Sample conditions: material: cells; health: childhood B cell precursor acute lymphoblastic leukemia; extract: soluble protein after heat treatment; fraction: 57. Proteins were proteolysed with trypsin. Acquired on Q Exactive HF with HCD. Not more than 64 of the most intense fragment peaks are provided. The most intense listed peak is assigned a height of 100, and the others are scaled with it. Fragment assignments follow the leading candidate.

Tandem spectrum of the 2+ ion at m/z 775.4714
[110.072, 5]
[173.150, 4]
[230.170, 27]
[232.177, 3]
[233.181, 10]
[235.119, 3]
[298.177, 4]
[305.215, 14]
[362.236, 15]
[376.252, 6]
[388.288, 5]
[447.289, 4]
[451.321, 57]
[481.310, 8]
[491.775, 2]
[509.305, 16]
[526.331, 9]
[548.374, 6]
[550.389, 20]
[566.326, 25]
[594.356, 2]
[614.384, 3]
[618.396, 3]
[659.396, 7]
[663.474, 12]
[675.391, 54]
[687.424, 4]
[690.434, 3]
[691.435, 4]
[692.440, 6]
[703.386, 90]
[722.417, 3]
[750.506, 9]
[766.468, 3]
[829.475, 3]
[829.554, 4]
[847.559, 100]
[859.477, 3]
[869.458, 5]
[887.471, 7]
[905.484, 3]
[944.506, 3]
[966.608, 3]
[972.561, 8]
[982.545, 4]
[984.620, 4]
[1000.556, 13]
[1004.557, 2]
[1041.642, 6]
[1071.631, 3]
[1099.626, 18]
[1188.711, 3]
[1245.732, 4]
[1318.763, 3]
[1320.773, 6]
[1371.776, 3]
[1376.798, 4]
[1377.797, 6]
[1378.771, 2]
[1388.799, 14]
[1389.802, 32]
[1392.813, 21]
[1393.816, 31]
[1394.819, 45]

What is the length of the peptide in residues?
The peptide has 9 residues.

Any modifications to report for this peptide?
Yes, the peptide is modified: a TMTpro tag on the N-terminus and a TMTpro tag on K9.

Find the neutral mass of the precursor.
By the relation M = (m/z − 1.00728) × 2, M is 1548.928 Da.

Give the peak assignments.
* 847.56 = y5
* 703.39 = b4
* 451.32 = y1
* 675.39 = a4
* 566.33 = b3
* 550.39 = y2
* 1099.63 = b8
* 509.31 = b2
* 362.24 = b1
* 305.22 = whole tag
* 1000.56 = b7
* 663.47 = y3
* 750.51 = y4
* 481.31 = a2
* 972.56 = a7
* 887.47 = b6
* 1041.64 = y7
* 110.07 = imm(H)
* 869.46 = b6-18
* 984.62 = y6
* 829.55 = y5-18
* 982.55 = b7-18
* 298.18 = internal PSL
* 766.47 = prec-18^2
* 1188.71 = y8
* 235.12 = internal HP
* 1071.63 = a8
* 966.61 = y6-18
* 859.48 = a6
* 491.78 = b7-18^2

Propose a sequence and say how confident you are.
(+304.21)-GFGHPSLVK(+304.21)
Reliability: almost certain, 99%
Lower-ranked matches: nothing close

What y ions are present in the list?
y1, y2, y3, y4, y5, y6, y7 and y8.

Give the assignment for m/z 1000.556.
mz=1000.556; ion=b7; description=the first 7 residues (GFGHPSL), charge 1+

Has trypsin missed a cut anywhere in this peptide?
Zero.

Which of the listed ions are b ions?
b1, b2, b3, b4, b6, b7 and b8.